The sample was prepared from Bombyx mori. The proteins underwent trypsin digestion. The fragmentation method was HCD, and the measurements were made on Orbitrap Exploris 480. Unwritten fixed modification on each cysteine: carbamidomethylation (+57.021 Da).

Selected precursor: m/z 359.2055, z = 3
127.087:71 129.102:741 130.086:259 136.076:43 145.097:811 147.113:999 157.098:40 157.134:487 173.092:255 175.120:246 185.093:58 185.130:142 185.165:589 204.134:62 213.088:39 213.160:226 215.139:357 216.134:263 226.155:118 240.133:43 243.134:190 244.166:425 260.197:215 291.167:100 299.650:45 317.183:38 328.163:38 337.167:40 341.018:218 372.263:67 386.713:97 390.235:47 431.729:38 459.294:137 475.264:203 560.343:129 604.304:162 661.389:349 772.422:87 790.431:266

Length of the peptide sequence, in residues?
10 residues in total.

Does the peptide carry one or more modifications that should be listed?
No, none to report.

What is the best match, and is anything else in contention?
TAIETTSKPK
Conf.: 99%
Other possibilities: none close

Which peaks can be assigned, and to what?
y1-H2O = 129.102, y1-NH3 = 130.086, a2 = 145.097, y1 = 147.113, int(AI-CO) = 157.134, b2 = 173.092, int(AI) = 185.130, int(IE-CO) = 215.139, int(SK) = 216.134, y2-H2O = 226.155, int(IE) = 243.134, y2 = 244.166, int(TSK) = 317.183, y3 = 372.263, y7-H2O²⁺ = 386.713, y4 = 459.294, y5 = 560.343, y6 = 661.389, y7-H2O = 772.422, y7 = 790.431

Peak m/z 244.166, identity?
The m/z 244.166 peak is y2, meaning the last 2 residues (PK), charge 1+.

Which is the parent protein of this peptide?
Short-chain dehydrogenase/reductase (BmSDR1, D4Q9I1), residues 132 to 141.